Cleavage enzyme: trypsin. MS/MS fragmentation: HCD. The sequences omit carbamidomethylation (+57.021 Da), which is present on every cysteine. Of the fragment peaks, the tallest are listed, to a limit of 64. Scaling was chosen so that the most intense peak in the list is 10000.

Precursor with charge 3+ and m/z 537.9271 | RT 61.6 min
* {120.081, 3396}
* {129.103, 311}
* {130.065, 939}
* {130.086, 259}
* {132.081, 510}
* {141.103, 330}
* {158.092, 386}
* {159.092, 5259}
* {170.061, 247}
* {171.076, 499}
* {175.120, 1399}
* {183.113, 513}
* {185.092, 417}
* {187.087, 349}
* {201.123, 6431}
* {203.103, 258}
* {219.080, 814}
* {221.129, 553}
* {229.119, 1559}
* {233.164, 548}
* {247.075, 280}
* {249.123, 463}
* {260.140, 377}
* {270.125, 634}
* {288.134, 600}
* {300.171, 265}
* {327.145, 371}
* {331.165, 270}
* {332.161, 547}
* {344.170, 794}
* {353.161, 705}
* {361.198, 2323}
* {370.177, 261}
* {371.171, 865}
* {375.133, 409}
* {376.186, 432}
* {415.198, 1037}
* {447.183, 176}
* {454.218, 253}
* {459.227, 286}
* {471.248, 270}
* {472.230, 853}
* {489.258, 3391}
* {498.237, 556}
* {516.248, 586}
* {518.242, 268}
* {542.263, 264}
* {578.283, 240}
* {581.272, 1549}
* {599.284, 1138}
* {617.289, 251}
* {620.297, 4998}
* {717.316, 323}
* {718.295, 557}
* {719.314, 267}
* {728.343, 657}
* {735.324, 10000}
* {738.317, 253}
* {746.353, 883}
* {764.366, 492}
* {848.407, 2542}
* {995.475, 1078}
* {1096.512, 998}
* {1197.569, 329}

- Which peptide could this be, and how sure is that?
  DLWTTFIDMQWR, 99%

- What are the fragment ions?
  120.081 [imm. F], 158.092 [y1-NH3], 159.092 [imm. W], 175.120 [y1], 185.092 [int(TT-H2O)], 201.123 [a2], 203.103 [int(TT)], 219.080 [int(DM-CO)], 221.129 [int(TF-CO)], 229.119 [b2], 247.075 [int(DM)], 249.123 [int(TF)], 260.140 [int(WT-CO)], 270.125 [int(WT-H2O)], 288.134 [int(WT)], 300.171 [int(LW)], 344.170 [y2-NH3], 361.198 [y2], 375.133 [int(DMQ)], 376.186 [int(FID)], 415.198 [b3], 471.248 [y3-H2O], 472.230 [y3-NH3], 489.258 [y3], 498.237 [y7(2+)], 516.248 [b4], 599.284 [y9(2+)], 617.289 [b5], 620.297 [y4], 717.316 [y5-H2O], 718.295 [y5-NH3], 735.324 [y5], 746.353 [b6-H2O], 764.366 [b6], 848.407 [y6], 995.475 [y7], 1096.512 [y8], 1197.569 [y9]

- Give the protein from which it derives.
  ATP-sensitive inward rectifier potassium channel 10 (KCNJ10, P78508), residues 54 to 65.

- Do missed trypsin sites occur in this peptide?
  Missed cleavages: none.

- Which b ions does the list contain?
  b2, b3, b4, b5 and b6.

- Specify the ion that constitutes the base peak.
  The peak at m/z 735.324 comes from y5, that is, the last 5 residues (DMQWR), charge 1+.